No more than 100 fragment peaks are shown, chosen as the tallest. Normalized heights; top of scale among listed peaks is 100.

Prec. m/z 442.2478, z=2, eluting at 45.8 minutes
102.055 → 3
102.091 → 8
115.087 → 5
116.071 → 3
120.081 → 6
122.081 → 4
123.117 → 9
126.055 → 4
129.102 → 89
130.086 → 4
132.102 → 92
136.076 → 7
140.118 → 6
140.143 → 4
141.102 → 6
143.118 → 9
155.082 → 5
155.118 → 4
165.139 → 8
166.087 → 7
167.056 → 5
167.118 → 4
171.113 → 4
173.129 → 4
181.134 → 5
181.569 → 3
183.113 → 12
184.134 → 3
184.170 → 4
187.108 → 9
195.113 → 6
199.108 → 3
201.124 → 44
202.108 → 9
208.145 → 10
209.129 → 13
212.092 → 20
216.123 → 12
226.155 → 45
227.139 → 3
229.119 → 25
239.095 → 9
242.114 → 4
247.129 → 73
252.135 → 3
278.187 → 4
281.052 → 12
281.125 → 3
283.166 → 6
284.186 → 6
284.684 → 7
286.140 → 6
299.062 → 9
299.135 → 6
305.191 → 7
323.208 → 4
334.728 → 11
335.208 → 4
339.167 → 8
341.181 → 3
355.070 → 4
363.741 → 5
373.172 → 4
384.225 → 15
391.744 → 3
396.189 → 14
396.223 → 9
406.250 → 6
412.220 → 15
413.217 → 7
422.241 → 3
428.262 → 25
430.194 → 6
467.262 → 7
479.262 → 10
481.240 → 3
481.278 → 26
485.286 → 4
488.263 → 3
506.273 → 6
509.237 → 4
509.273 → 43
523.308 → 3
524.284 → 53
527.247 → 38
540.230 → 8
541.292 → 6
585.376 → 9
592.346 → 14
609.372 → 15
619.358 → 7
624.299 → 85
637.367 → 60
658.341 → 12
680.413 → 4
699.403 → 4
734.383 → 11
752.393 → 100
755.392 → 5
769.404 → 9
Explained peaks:
132.102  y1
247.129  y2
658.341  y7
755.392  y8
226.155  b2
323.208  b3
467.262  b5
524.284  b6
637.367  b7
752.393  b8
229.119  y2-18
208.145  b2-18
209.129  b2-17
506.273  b6-18
619.358  b7-18
734.383  b8-18
609.372  a7
242.114  internal PGS
252.135  internal PPG
286.140  internal GLD
299.135  internal PGSG
339.167  internal PPGS
373.172  internal SGLD
396.189  internal PPGSG
412.220  internal PGSGL
509.273  internal PPGSGL
527.247  internal PGSGLD
Top candidate: KPPGSGLDL
P(correct): 99%
Mods: none
Formula: C39H66N10O13
Error: -0.0 ppm
Share of listed intensity explained: 49%
Backbone bonds with an ion: 7 of 8
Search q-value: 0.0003
Protein's organism: Homo sapiens

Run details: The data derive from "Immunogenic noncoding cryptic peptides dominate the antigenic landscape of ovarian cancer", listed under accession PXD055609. Biological source: Homo sapiens. No digest: the peptides were measured without adding a protease. Spectra were acquired by HCD fragmentation; the instrument was Orbitrap Eclipse.